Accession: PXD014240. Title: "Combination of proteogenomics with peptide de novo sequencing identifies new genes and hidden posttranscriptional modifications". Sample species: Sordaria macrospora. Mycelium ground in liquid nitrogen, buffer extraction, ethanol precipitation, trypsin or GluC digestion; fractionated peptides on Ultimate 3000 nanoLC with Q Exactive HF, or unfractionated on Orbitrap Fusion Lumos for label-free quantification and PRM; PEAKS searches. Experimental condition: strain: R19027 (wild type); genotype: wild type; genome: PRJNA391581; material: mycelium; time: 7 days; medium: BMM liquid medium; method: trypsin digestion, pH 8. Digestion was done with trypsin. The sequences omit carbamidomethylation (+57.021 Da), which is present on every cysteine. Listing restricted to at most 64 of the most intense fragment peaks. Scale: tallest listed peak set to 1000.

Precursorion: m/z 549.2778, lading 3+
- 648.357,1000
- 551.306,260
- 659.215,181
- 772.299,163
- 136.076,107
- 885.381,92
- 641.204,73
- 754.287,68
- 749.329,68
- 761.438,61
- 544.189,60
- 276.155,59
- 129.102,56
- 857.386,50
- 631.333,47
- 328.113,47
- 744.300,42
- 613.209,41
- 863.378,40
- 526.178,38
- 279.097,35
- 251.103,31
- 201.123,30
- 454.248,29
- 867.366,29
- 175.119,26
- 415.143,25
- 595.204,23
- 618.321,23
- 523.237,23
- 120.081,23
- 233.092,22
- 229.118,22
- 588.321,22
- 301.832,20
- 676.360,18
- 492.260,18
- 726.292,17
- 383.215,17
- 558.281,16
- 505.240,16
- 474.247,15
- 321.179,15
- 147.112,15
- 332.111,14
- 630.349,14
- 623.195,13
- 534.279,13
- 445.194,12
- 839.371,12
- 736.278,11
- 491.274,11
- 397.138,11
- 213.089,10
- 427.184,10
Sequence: PDDSEDLLIPPAHAR, probability 0.99
Mods: none; Monoisotopic mass: 1644.8107 Da; Error: +0.5 ppm; Explained intensity: 78%; Bond coverage: 12 of 14; Protein's organism: Sordaria macrospora; Precursor neutral mass: 1644.812 Da
Labelled peaks:
  648.357 y6
  551.306 y5
  659.215 b6
  772.299 b7
  885.381 b8
  641.204 b6-H2O
  754.287 b7-H2O
  761.438 y7
  544.189 b5
  276.155 y5++
  857.386 a8
  631.333 y6-NH3
  328.113 b3
  744.300 a7
  526.178 b5-H2O
  201.123 int(DL-CO)
  454.248 y4
  867.366 b8-H2O
  175.119 y1
  415.143 b4
  229.118 int(DL)
  383.215 y3
  474.247 int(PPAHA)
  332.111 int(DSE)
  534.279 y5-NH3
  445.194 int(SEDL)
  397.138 b4-H2O
  213.089 b2